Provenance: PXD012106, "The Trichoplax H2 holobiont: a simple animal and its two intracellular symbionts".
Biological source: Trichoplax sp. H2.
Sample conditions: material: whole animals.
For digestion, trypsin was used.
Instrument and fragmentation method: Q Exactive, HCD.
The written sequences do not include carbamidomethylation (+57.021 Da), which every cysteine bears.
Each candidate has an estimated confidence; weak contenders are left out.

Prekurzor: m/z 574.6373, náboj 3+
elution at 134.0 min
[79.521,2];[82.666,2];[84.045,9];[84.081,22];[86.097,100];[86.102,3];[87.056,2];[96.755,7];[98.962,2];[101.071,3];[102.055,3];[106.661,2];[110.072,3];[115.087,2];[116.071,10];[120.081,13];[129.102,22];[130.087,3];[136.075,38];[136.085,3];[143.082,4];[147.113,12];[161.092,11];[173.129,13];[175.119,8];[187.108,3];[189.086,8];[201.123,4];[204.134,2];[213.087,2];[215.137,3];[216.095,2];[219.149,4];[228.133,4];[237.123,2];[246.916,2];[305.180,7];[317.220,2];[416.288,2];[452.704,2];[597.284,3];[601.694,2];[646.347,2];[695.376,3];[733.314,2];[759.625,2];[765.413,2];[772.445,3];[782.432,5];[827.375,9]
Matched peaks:
| m/z | ion |
|---|---|
| 147.113 | y1 |
| 204.134 | y2 |
| 305.180 | y3 |
| 597.284 | y5 |
| 827.375 | y7 |
| 228.133 | b2 |
| 782.432 | b7 |
| 129.102 | y1-H2O |
| 130.087 | y1-NH3 |
| 187.108 | y2-NH3 |
| 765.413 | b7-NH3 |
| 173.129 | internal SI-CO |
| 201.123 | internal SI |
| 215.137 | internal IT |
| 84.045 | immonium E-H2O |
| 84.081 | immonium K-NH3 |
| 86.097 | immonium L/I |
| 87.056 | immonium N |
| 102.055 | immonium E |
| 136.075 | immonium Y |
Shortlist:
#1 INEKPSIITEYETGK - 99%
Calculated monoisotopic mass: 1720.8883 Da
Precursor mass error: +1.0 ppm
Explained intensity: 69%
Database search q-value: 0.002
Observed mass: 1720.890 Da